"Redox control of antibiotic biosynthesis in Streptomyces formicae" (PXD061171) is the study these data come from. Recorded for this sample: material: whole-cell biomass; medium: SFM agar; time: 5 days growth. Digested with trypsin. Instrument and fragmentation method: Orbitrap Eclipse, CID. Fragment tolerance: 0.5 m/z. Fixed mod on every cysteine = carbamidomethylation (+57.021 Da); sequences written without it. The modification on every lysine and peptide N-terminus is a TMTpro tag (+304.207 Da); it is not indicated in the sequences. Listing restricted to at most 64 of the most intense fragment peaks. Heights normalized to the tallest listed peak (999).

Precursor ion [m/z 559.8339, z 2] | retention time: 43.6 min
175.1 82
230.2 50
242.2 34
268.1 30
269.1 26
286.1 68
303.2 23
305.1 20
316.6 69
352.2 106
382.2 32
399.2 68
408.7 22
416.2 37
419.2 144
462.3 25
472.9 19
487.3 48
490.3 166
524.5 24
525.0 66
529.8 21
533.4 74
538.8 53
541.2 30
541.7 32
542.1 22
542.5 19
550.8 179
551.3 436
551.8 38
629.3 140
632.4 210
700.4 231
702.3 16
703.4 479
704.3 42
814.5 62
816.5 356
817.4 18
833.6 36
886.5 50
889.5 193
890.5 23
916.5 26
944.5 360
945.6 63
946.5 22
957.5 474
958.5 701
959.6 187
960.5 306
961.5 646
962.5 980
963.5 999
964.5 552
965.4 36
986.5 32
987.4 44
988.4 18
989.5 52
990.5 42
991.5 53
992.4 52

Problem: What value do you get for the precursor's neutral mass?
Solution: 1117.653 Da = 2 × (m/z − 1.00728).

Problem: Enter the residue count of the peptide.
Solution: Residue count: 8.

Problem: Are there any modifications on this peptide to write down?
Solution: No, nothing to report.

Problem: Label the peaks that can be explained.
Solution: y1 +R 175.1 | y2 +Q 303.2 | y3 +L 416.2 | y4 +A 487.3 | y6 +AA 629.3 | y7 +A 700.4 | b1 +N 419.2 | b2 +A 490.3 | b4 +AA 632.4 | b5 +A 703.4 | b6 +L 816.5 | b7 +Q 944.5 | y2-NH3 286.1 | y3-NH3 399.2 | y5-NH3 541.2 | a2 462.3 | a3 533.4 | prec-H2O++ 551.3 | b5 13C 704.3 | b6 13C 817.4 | b7 13C 945.6

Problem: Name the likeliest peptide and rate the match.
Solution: NAAAALQR (0.99)

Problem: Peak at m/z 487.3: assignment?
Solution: The peak at m/z 487.3 is assigned to y4, which represents the last 4 residues (ALQR), charge 1+.